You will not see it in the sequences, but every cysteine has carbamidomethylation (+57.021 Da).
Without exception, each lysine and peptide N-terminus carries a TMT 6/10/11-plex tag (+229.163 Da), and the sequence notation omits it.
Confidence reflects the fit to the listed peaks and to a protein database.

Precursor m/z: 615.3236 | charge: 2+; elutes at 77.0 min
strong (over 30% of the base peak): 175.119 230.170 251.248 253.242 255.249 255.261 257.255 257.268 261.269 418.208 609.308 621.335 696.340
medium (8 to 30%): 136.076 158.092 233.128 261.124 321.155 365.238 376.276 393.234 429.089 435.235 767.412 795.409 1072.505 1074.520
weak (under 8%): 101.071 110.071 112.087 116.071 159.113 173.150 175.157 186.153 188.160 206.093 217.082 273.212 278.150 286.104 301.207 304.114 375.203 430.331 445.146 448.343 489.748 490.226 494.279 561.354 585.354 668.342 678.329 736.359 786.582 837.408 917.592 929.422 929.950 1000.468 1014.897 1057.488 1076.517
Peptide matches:
1. YTDSVPYR, almost certain, 99%
PTMs: only the fixed ones
Monoisotopic mass: 1228.6291 Da
Mass error: +2.9 ppm
Share of listed intensity explained: 40%
Bonds covered: 6 of 7
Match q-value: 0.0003
Precursor neutral mass: 1228.633 Da
Annotation:
112.09 → immonium R-NH3
136.08 → immonium Y
158.09 → y(1)-NH3
175.12 → y(1)
230.17 → intact tag
286.10 → TDS-H2O internal
304.11 → TDS internal
321.16 → y(2)-NH3
365.24 → a(1)
393.23 → b(1)
418.21 → y(3)-NH3
435.24 → y(3)
494.28 → b(2)
609.31 → b(3)
621.34 → y(5)
668.34 → a(4)
678.33 → b(4)-H2O
696.34 → b(4)
736.36 → y(6)
767.41 → a(5)
795.41 → b(5)
837.41 → y(7)

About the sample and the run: Organism(s): Cyprinodon variegatus. Conditions of this sample: run type: fraction series; material: liver; sex: male; TMT mix: 5 ethinyl estradiol 100 ng/L pools and 5 solvent control (DMSO) pools; time: 7 days exposure. The digesting enzyme was trypsin. Measurements were performed with LTQ Orbitrap Elite as the instrument.